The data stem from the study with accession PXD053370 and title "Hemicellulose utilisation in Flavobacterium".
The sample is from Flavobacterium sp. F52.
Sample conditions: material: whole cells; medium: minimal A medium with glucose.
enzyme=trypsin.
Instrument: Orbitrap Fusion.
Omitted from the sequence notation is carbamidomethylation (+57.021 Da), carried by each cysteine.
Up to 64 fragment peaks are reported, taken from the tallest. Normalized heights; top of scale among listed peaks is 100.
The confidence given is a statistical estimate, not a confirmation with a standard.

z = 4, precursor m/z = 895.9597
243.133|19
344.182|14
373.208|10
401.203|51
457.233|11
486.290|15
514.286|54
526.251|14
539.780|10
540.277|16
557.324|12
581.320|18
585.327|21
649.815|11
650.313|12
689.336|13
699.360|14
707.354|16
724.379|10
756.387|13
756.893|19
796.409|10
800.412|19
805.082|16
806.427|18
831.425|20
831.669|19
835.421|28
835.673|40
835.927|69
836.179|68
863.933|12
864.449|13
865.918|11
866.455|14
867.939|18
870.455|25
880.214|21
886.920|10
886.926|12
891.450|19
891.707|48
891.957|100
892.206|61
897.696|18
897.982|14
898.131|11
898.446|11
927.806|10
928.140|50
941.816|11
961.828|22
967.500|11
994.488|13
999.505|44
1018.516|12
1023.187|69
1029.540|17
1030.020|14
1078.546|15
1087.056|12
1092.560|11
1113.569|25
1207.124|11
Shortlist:
#1 IETGVANTGDPVEIIGM(+15.99)GAEKLTSTITGVEMFRK (tentative)
Neutral mass: 3579.810 Da
Marked peaks:
581.320 → y4
866.455 → y7
967.500 → y8
1113.569 → y32+++
243.133 → b2
344.182 → b3
401.203 → b4
999.505 → y18-NH3++
373.208 → a4
891.450 → prec-H2O++++
891.707 → prec-NH3++++
891.957 → prec-NH3++++ isotope
892.206 → prec-NH3++++ 2nd isotope